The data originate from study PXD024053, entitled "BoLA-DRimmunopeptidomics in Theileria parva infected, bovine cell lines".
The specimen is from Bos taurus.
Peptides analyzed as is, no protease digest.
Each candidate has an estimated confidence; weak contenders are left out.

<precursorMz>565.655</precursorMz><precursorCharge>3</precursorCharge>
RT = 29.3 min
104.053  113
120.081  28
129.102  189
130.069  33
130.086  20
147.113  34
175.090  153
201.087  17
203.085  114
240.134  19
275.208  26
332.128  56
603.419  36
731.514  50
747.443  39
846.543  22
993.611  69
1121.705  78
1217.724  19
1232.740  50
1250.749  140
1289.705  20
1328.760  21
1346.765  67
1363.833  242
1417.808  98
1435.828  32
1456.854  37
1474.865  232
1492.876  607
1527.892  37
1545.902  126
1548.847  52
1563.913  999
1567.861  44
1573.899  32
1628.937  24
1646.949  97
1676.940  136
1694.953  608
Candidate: MAEIEKFDKSKLKK, almost certain
PTMs: none
Molecular formula: C76H131N19O22S
Backbone bonds with an ion: 11 of 13
Observed mass: 1693.943 Da
Residues whose order the peaks leave open: S10-L12
Ion assignments:
104.053  113 [imm M]
120.081  28 [imm F]
129.102  189 [y1-H2O]
130.069  33 [unknown]
130.086  20 [y1-NH3]
147.113  34 [y1]
175.090  153 [a2]
201.087  17 [internal AE]
203.085  114 [b2]
240.134  19 [unknown]
275.208  26 [y2]
332.128  56 [b3]
603.419  36 [y5]
731.514  50 [y6]
747.443  39 [unknown]
846.543  22 [y7]
993.611  69 [y8]
1121.705  78 [y9]
1217.724  19 [unknown]
1232.740  50 [y10-H2O]
1250.749  140 [y10]
1289.705  20 [unknown]
1328.760  21 [unknown]
1346.765  67 [unknown]
1363.833  242 [y11]
1417.808  98 [unknown]
1435.828  32 [unknown]
1456.854  37 [unknown]
1474.865  232 [y12-H2O]
1492.876  607 [y12]
1527.892  37 [unknown]
1545.902  126 [y13-H2O]
1548.847  52 [b13]
1563.913  999 [y13]
1567.861  44 [unknown]
1573.899  32 [unknown]
1628.937  24 [unknown]
1646.949  97 [unknown]
1676.940  136 [unknown]
1694.953  608 [precursor]